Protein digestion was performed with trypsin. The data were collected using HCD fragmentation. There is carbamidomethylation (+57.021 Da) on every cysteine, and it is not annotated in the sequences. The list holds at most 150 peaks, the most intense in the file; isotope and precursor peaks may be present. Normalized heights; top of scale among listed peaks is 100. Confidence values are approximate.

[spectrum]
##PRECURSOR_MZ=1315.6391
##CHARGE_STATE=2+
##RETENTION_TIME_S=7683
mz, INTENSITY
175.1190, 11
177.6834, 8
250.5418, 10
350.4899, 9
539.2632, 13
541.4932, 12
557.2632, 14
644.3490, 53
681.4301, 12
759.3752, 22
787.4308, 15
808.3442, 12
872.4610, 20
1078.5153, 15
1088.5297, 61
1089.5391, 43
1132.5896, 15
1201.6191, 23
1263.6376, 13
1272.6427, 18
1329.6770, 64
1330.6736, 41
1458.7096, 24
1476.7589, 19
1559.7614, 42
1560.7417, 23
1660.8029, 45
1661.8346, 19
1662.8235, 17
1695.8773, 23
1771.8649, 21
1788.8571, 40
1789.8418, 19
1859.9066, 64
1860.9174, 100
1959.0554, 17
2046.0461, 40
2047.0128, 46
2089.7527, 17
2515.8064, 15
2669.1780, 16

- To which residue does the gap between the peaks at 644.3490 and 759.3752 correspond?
  The observed gap, 115.0262, agrees with the residue mass of asparagine (N) with deamidation, 115.0269.

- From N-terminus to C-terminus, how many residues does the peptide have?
  The peptide is 25 residues long.

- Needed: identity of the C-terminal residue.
  Arginine, symbol R.

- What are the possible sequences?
  NANDGISVAQTTEGALSEIN[Deamidated]NNLQR
Match probability: 0.95

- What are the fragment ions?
  175.1190 y1, 644.3490 y5, 759.3752 y6, 872.4610 y7, 1088.5297 y9, 1089.5391 y9 isotope, 1201.6191 y10, 1272.6427 y11, 1329.6770 y12, 1330.6736 y12 isotope, 1458.7096 y13, 1559.7614 y14, 1660.8029 y15, 1771.8649 y16-NH3, 1788.8571 y16, 1859.9066 y17, 1860.9174 y17 isotope